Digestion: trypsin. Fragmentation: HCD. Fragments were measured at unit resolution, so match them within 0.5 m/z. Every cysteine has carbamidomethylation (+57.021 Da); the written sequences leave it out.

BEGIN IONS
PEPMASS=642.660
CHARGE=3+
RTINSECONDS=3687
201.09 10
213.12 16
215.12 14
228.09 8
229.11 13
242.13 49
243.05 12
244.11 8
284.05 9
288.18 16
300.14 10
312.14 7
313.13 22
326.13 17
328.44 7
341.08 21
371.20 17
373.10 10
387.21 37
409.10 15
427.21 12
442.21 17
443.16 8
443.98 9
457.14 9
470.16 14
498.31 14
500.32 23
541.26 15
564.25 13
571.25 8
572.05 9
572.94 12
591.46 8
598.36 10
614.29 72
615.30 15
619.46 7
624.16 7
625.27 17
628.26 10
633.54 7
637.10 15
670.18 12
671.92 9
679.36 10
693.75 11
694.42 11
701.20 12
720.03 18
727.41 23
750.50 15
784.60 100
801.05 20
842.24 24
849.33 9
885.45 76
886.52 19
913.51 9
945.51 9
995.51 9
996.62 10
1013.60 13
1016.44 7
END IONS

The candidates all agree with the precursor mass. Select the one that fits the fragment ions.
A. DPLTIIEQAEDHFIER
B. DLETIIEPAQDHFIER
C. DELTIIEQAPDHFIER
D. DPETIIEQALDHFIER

A - DPLTIIEQAEDHFIER.

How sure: very strong
Interpreted peaks: y(13)^2+ = 801.05 | b(3) = 326.13 | b(2) = 213.12 | y(12)^2+ = 750.50 | y(4) = 564.25 | b(4) = 427.21 | y(5) = 701.20 | y(9)^2+ = 572.94 | y(11)^2+ = 693.75 | y(7) = 945.51 | y(8) = 1016.44